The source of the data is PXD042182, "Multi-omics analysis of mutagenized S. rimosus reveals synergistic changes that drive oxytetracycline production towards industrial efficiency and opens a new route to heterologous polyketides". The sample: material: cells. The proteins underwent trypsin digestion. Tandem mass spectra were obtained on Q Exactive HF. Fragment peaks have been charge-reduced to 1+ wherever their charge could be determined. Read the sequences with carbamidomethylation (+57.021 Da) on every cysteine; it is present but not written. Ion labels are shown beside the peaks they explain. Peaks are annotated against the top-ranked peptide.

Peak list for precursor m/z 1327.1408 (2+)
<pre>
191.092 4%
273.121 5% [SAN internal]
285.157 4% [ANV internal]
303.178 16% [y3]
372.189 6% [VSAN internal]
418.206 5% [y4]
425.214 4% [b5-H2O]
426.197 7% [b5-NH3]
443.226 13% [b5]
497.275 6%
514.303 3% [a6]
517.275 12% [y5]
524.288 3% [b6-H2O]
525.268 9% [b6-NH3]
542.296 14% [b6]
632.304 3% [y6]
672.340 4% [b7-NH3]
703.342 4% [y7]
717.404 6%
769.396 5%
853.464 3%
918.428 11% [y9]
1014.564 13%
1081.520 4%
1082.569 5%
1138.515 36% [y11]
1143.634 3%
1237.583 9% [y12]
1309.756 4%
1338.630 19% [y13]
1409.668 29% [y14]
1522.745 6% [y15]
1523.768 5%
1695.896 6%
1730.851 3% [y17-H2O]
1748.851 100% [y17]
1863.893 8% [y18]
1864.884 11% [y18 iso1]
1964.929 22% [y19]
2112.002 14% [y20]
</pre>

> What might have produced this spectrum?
{"AVSANVFTDPEIATVGYSQADVDAGR": "99%"}

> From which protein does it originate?
NAD(P)H dehydrogenase (Quinone) (lpdA, A0ABY3Z1J6), residues 383 to 408.

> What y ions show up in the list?
y3, y4, y5, y6, y7, y9, y11, y12, y13, y14, y15, y17, y18, y19 and y20.

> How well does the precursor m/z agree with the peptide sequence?
Using the theoretical m/z of 1327.1406, one obtains an error of +0.1 ppm.

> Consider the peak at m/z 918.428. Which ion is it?
The ion at m/z 918.428 is y9, corresponding to the last 9 residues (SQADVDAGR), charge 1+.